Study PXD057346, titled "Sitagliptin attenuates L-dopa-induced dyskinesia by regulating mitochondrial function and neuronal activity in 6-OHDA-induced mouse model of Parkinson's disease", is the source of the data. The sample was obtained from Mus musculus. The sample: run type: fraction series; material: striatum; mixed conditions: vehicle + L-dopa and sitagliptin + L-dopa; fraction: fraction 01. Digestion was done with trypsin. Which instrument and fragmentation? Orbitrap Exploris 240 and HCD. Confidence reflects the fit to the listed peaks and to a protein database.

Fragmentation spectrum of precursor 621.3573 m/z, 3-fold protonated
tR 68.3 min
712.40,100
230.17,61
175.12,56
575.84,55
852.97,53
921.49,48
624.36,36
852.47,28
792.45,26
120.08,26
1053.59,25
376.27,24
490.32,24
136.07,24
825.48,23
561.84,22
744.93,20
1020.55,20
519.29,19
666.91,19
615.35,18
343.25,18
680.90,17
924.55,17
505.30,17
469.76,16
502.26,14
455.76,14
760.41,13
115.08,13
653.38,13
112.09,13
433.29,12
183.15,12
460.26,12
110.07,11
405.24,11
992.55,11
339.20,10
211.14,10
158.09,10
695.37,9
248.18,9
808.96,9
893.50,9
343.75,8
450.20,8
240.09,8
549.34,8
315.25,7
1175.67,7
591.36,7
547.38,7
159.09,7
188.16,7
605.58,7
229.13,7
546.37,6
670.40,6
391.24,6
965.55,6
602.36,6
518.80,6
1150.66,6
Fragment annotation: 112.09: R-NH3 immonium; 120.08: F immonium; 136.07: Y immonium; 158.09: y1-NH3; 175.12: y1; 183.15: internal LP-CO; 211.14: internal LP; 229.13: y2-NH3; 230.17: intact tag; 315.25: a1; 339.20: internal PIQ; 343.25: b1; 405.24: b4(2+); 469.76: b5(2+); 490.32: b2; 502.26: y4; 519.29: b6(2+); 575.84: b7(2+); 615.35: y5; 624.36: b8(2+); 653.38: b3; 680.90: b9(2+); 695.37: y6-NH3; 712.40: y6; 744.93: b10(2+); 760.41: y12(2+); 792.45: b4-NH3; 808.96: b11(2+); 825.48: y7; 921.49: b5-NH3; 924.55: y8; 1020.55: b6-NH3; 1053.59: y9; 1150.66: b7
Plausible peptides:
  [TMT6plex]-IFYREVLPIQQAR, probability 99%
Modifications: a TMT 6/10/11-plex tag on the N-terminus | Chemical formula: C84[13C]4H141N22[15N]O21 | Calculated mass: 1861.0777 Da | Error: -14.8 ppm | Intensity explained: 69% | Bond coverage: 12 of 12 | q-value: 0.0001 | Organism: Mus musculus | Neutral mass: 1861.050 Da | Order taken from the database: none